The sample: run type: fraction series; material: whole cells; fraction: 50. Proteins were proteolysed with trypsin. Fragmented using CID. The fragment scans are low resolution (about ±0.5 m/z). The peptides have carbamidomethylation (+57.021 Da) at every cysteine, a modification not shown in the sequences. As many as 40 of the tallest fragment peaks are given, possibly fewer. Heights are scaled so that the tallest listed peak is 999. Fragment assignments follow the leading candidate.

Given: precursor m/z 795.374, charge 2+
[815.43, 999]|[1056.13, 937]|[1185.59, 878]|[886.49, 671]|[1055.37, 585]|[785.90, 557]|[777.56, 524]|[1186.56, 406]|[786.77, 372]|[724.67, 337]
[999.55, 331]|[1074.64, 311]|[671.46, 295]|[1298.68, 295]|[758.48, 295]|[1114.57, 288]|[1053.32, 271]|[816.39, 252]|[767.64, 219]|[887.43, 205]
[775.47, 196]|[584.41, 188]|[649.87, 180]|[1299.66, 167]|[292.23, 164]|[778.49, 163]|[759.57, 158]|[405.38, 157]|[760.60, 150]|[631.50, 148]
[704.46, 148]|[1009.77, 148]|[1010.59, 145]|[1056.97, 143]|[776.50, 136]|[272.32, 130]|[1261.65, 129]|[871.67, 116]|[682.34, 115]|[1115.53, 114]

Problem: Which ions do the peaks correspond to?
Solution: 584.41 y6; 671.46 y7; 758.48 y8; 815.43 y9; 886.49 y10; 999.55 y11; 1114.57 y12; 1261.65 y13; 631.50 y13^2+; 724.67 y14^2+; 704.46 b6; 775.47 b7; 785.90 p-H2O^2+; 759.57 y8 iso1; 816.39 y9 iso1; 887.43 y10 iso1; 1115.53 y12 iso1

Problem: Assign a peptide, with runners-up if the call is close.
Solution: AAWFDLAGSSGGASHR
Posterior probability: 0.99

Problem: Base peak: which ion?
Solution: The peak at m/z 815.43 is the ion y9, which here means the last 9 residues (GSSGGASHR), charge 1+.

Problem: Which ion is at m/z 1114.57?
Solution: m/z 1114.57: y12, the last 12 residues (DLAGSSGGASHR), charge 1+.

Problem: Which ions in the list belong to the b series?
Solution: b6 and b7.